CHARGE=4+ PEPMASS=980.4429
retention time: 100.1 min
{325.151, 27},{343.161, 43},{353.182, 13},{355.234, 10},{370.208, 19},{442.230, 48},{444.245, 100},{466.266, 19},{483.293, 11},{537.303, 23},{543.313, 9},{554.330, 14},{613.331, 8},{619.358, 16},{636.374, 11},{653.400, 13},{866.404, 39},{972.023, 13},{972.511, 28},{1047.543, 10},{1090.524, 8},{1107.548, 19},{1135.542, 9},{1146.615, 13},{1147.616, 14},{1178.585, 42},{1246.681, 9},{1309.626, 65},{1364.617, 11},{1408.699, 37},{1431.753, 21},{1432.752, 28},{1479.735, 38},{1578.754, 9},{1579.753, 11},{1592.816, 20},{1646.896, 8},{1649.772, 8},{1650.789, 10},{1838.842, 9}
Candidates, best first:
  (ac)-ATQVMGQSSGGGSLFNNSANMGMALTNDMYDLHELSK - 0.60
  none of these - 0.40
Observed mass: 3917.742 Da
What each peak is:
  325.151 b3-H2O
  343.161 b3
  442.230 b4
  613.331 y5
  1135.542 y9
  1364.617 y11
  1578.754 y13
  1579.753 y13 isotope
  1649.772 y14
  1650.789 y14 isotope

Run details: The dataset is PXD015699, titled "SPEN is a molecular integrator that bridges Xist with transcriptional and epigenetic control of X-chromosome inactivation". Species: Mus musculus. The sample: material: nuclear extract; extract: GFP-trap immunoprecipitate. Proteins were proteolysed with trypsin. Fragmentation was carried out by HCD, with Q Exactive HF-X as the instrument.